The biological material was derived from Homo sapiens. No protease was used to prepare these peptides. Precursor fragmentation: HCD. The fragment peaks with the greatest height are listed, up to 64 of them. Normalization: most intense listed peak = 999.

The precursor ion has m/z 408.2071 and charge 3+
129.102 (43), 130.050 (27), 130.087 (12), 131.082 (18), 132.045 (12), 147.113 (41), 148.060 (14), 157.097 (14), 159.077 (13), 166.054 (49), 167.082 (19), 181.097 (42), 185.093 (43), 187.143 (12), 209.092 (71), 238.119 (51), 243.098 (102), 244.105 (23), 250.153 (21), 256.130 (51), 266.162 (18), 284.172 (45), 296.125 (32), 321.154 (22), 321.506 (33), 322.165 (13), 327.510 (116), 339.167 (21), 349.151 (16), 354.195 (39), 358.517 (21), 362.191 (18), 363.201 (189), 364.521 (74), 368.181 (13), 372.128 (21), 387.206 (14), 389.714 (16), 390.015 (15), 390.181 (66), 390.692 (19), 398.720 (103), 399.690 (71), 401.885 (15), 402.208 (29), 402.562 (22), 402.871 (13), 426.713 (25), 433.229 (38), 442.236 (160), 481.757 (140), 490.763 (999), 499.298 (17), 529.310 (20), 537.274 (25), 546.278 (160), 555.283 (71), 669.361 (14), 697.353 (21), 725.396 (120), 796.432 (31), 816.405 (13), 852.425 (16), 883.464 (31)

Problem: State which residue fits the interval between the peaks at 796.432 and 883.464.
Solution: With a residue mass of 87.032, serine (S) matches the gap of 87.032.

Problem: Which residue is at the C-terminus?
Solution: Lysine, i.e. K.

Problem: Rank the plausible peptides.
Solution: (ac)-AEPSAPESKHK - secure

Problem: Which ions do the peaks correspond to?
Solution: y9++ = 490.763; y6++ = 363.201; y8++ = 442.236; y10-H2O++ = 546.278; y9-H2O++ = 481.757; y6 = 725.396; y9+++ = 327.510; y7++ = 398.720; b2 = 243.098; y10++ = 555.283; internal PSA = 256.130; internal PSA-H2O = 238.119; y2 = 284.172; y1-H2O = 129.102; internal PS = 185.093; y1 = 147.113; y6-H2O++ = 354.195; y8-H2O++ = 433.229; y7 = 796.432; y8 = 883.464; precursor-H2O+++ = 402.208; y4++ = 250.153; internal PS-H2O = 167.082; internal SA-CO = 131.082; y2-H2O = 266.162; y4 = 499.298; y7-H2O++ = 389.714; internal PS-CO = 157.097; internal SA = 159.077; y1-NH3 = 130.087